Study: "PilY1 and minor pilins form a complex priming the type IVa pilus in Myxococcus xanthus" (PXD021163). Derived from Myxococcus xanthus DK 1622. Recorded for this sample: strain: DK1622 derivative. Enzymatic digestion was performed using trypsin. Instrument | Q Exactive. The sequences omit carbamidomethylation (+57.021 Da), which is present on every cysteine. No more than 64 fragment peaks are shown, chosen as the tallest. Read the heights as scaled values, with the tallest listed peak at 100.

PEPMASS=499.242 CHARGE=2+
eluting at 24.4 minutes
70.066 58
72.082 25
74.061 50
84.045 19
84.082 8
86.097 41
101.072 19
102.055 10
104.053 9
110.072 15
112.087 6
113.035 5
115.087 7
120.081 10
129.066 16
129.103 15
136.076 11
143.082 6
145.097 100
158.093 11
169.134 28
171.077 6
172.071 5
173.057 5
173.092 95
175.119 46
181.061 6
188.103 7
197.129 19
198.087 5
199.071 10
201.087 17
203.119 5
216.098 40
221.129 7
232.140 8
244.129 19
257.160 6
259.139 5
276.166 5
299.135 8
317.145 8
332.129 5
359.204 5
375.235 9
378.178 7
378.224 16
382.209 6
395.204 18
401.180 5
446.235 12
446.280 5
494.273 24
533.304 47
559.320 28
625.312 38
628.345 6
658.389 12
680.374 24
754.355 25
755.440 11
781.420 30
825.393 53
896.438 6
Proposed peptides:
* TAAEMVYGR: 0.99
PTMs: none | Matched intensity: 52% | Source protein: dihydroneopterin aldolase (MXAN_6878, Q1CX80) | Protein positions: 141-149 | Organism: Myxococcus xanthus | Order taken from the database: none
Peak identities: 175.119 = y1; 232.140 = y2; 395.204 = y3; 494.273 = y4; 625.312 = y5; 754.355 = y6; 825.393 = y7; 896.438 = y8; 173.092 = b2; 244.129 = b3; 158.093 = y1-NH3; 378.178 = y3-NH3; 74.061 = a1; 145.097 = a2; 115.087 = internal AA-CO; 143.082 = internal AA; 201.087 = internal AE; 332.129 = internal AEM; 72.082 = immonium V; 84.045 = immonium E-H2O; 102.055 = immonium E; 104.053 = immonium M; 112.087 = immonium R-NH3; 136.076 = immonium Y
Probably mixed in: TNTFSAVTR (2+), giving 216.098 = b2; 276.166 = y2; 317.145 = b3; 375.235 = y3; 533.304 = y5; 680.374 = y6; 781.420 = y7